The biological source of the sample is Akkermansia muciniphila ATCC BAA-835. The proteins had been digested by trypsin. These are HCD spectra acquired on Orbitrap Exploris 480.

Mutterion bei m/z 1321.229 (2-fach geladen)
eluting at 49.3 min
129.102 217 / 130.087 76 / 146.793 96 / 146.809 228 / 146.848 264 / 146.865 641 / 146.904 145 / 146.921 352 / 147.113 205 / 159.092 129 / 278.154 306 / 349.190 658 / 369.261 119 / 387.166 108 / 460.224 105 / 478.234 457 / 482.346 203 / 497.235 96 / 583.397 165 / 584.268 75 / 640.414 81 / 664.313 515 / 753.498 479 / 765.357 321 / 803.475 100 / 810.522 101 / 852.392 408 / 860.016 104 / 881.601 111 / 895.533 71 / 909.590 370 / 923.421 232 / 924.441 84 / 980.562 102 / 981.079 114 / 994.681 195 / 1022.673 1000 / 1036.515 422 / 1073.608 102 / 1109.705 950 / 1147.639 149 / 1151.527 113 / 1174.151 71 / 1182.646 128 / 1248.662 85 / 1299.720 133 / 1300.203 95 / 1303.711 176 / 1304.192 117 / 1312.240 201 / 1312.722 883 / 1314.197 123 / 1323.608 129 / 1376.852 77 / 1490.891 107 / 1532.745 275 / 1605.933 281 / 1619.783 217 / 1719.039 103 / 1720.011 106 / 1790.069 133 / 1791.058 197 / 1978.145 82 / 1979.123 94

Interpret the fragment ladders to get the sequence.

Precursor at m/z 1321.229 and 2+, hence neutral mass 2640.443 Da.

Beginning at water plus a proton (19.018), read the y ions from the C-terminus:
y1 147.113: +128.095 = K
y2 278.154: +131.041 = M
y3 349.190: +71.036 = A
y4 478.234: +129.044 = E
y5 664.313: +186.079 = W
y6 765.357: +101.044 = T
y7 852.392: +87.035 = S
y8 923.421: +71.029 = A
y9 1036.515: +113.094 = L/I
y? 1532.745: +496.230 = a stretch of undetermined residues
y? 1619.783: +87.038 = S
Difference between MH+ and the last y ion: 1021.67 = a stretch of undetermined residues

b series, N-terminal residue first, counted from a proton (1.007):
b? 369.261: +368.254 = a stretch of undetermined residues
b? 482.346: +113.085 = L/I
b? 583.397: +101.051 = T
b? 640.414: +57.017 = G
b? 753.498: +113.084 = L/I
b? 810.522: +57.024 = G
b? 909.590: +99.068 = V
b? 1022.673: +113.083 = L/I
b? 1109.705: +87.032 = S
b? 1376.852: +267.147 = a stretch of undetermined residues
b? 1605.933: +229.081 = a gap that could be D + N
b? 1790.069: +184.136 = a gap that could be A + L/I
b? 1978.145: +188.076 = a gap that could be G + M, or S + T

From these steps alone: [gap 368.254]LTGLGVLS[gap 267.147][gap 229.081]LASTWEAMK. Any L could be I.

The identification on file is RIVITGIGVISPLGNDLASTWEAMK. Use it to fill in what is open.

368.254 Da is RIV, whose residues add up to 368.254.
267.147 Da is PLG, whose residues add up to 267.158.
229.081 Da is ND, whose residues add up to 229.070.
Its calculated mass is 2640.431 Da, and the precursor gives 2640.443.

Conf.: almost certain, 99%
Fragment ions: 1022.673 -> b10, 1109.705 -> b11, 1312.722 -> parent-NH3^2, 349.190 -> y3, 664.313 -> y5, 753.498 -> b7, 478.234 -> y4, 1036.515 -> y9, 852.392 -> y7, 909.590 -> b9, 765.357 -> y6, 278.154 -> y2, 1605.933 -> b16, 1532.745 -> y14, 923.421 -> y8, 1619.783 -> y15, 129.102 -> y1-H2O, 147.113 -> y1, 482.346 -> b4, 1791.058 -> b18+i, 994.681 -> a10, 583.397 -> b5, 1790.069 -> b18, 159.092 -> immonium W, 1182.646 -> b23^2, 369.261 -> b3, 387.166 -> int WEA, 460.224 -> y4-H2O, 860.016 -> b17^2, 980.562 -> b20-H2O^2, 1073.608 -> b21-H2O^2, 810.522 -> b8, 803.475 -> b16^2, 497.235 -> int PLGND, 1978.145 -> b20, 640.414 -> b6, 1376.852 -> b14, 130.087 -> y1-NH3, 895.533 -> b18^2